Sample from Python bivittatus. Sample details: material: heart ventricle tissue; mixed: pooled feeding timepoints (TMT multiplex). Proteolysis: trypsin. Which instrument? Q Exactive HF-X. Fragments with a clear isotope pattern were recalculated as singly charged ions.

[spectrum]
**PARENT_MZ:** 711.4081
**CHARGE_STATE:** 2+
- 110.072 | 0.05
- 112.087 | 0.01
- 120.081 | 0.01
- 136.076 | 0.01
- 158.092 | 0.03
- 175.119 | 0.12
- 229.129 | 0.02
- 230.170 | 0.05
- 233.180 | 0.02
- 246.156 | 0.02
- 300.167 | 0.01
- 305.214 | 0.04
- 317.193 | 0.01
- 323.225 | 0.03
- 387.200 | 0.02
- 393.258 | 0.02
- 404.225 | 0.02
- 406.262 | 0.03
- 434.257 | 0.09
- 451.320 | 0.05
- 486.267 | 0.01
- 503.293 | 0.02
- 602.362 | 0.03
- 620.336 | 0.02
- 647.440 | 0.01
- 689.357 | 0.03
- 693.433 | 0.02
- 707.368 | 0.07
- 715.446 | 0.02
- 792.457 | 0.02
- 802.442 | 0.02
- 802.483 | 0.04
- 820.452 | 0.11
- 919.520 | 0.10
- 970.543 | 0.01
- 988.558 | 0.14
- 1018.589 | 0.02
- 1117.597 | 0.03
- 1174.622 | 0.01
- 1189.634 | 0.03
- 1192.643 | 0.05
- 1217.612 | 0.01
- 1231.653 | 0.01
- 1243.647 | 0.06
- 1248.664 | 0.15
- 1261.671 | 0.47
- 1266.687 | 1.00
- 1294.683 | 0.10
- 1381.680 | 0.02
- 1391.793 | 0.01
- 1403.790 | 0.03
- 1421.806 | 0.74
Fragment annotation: 1421.806 is precursor, 988.558 is y9, 175.119 is y1, 820.452 is b4, 919.520 is b5, 434.257 is b1, 707.368 is b3, 305.214 is intact tag, 802.483 is y8, 689.357 is b3-H2O, 602.362 is y6, 158.092 is y1-NH3, 406.262 is a1, 1018.589 is b6, 229.129 is y2-NH3, 404.225 is y4, 620.336 is b2, 715.446 is y7, 503.293 is y5, 802.442 is b4-H2O, 246.156 is y2, 387.200 is y4-NH3, 792.457 is a4, 112.087 is immonium R-NH3, 970.543 is y9-H2O, 300.167 is y3-NH3, 317.193 is y3, 486.267 is y5-NH3
Best match: [TMTpro]-EWSIVVSAAR (prob. 99%)
Mods: a TMTpro tag on the N-terminus | Molecular formula: C58[13C]7H105N15[15N]2O18 | Calculated monoisotopic mass: 1420.7999 Da | Precursor mass error: +1.2 ppm | Matched intensity: 44% | Bond coverage: 9 of 9 | Source protein: Titin (TTN, A0A9F5I8Y1) | Protein positions: 30827-30836 | Taxon: Python bivittatus